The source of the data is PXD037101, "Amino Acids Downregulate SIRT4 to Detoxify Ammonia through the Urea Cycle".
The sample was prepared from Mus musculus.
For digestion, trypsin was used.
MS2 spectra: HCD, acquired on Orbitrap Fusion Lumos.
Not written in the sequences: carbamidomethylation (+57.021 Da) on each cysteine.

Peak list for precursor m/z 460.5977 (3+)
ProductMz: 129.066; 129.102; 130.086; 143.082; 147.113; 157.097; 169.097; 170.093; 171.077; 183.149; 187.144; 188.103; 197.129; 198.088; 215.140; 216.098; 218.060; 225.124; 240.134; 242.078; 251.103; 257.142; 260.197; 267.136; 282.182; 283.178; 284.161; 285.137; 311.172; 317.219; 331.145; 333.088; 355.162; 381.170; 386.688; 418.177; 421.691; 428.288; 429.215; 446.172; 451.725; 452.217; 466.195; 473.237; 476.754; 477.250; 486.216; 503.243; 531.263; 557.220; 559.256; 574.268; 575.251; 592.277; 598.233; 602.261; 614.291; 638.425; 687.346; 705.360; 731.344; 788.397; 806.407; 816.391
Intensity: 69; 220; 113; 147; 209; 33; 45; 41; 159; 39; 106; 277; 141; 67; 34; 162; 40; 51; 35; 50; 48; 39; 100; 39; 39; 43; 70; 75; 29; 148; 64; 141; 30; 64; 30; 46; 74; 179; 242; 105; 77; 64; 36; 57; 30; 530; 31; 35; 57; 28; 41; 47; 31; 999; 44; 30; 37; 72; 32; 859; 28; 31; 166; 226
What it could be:
1. HFNSQKPIPAIK 90%
Modifications: none; Formula: C64H102N18O16; Precursor mass error: -0.6 ppm; Explained intensity: 15%; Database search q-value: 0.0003; Protein match: Dihydropyrimidine dehydrogenase [NADP(+)] (Dpyd, Q8CHR6); Protein positions: 911-922; Taxon: Mus musculus; Order taken from the database: H1-F2, N3-K6, P7-I8, P9-A10
Fragment assignments: 147.113 is y1+ | 260.197 is y2+ | 428.288 is y4+ | 638.425 is y6+ | 285.137 is b2+ | 476.754 is b8++ | 129.102 is y1-H2O+ | 130.086 is y1-NH3+ | 381.170 is b3-H2O+ | 257.142 is a2+